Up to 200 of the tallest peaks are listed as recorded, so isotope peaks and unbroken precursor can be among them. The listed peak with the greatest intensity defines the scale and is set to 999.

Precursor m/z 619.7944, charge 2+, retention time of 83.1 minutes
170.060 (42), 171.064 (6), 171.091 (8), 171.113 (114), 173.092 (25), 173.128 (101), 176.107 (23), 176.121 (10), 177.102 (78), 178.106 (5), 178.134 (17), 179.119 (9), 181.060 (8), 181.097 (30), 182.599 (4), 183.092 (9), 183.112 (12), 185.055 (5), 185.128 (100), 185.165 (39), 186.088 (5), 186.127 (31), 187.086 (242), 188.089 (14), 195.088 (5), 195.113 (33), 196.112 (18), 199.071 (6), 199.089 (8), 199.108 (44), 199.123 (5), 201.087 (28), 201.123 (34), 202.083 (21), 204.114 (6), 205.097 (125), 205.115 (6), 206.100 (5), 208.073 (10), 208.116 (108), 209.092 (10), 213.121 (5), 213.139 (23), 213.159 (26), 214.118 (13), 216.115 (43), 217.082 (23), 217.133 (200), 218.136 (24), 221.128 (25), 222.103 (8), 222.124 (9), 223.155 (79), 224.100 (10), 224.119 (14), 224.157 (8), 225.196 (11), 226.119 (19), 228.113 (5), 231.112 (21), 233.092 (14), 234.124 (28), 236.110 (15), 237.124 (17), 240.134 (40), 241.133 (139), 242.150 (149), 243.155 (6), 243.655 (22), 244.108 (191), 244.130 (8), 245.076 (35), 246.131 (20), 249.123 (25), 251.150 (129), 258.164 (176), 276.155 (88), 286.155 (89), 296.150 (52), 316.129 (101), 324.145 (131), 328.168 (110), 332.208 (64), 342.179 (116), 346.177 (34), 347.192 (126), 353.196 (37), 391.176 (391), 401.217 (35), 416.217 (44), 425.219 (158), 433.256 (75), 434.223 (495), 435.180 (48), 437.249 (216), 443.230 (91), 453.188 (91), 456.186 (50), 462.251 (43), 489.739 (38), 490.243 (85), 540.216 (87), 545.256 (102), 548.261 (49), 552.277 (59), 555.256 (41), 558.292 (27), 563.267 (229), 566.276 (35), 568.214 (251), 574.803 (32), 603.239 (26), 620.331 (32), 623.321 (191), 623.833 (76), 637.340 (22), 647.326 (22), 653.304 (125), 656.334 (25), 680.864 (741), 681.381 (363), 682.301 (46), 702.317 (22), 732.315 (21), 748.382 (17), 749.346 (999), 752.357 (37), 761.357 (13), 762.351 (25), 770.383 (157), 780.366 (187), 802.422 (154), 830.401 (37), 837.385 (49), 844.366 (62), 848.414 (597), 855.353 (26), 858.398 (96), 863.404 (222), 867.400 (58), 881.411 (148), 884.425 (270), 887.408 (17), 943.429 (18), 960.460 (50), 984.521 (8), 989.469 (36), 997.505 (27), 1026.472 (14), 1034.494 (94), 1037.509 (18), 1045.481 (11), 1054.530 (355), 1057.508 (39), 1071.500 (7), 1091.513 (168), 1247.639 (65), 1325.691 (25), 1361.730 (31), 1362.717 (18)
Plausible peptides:
#1 FGWVWESAEK - firm, 99%
Chemical formula: C60H79N13O16
Calculated mass: 1237.5768 Da
Explained intensity: 32%
Organism: Priestia megaterium
Labelled peaks: 177.102 a2; 178.106 a2 13C; 187.086 b2-H2O; 188.089 b2-H2O 13C; 205.097 b2; 206.100 b2 13C; 276.155 y2; 347.192 y3; 391.176 b3; 416.217 y4-H2O; 434.223 y4; 462.251 a4; 490.243 b4; 545.256 y5-H2O; 563.267 y5; 732.315 y6-NH3; 749.346 y6; 830.401 y7-H2O; 848.414 y7; 1034.494 y8; 1091.513 y9

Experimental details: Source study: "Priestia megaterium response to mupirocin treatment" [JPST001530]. The specimen is from Priestia megaterium NBRC 15308 = ATCC 14581. The sample: strain: NBRC 15308 (ATCC 14581). Enzyme: trypsin. MS instrument: Q Exactive.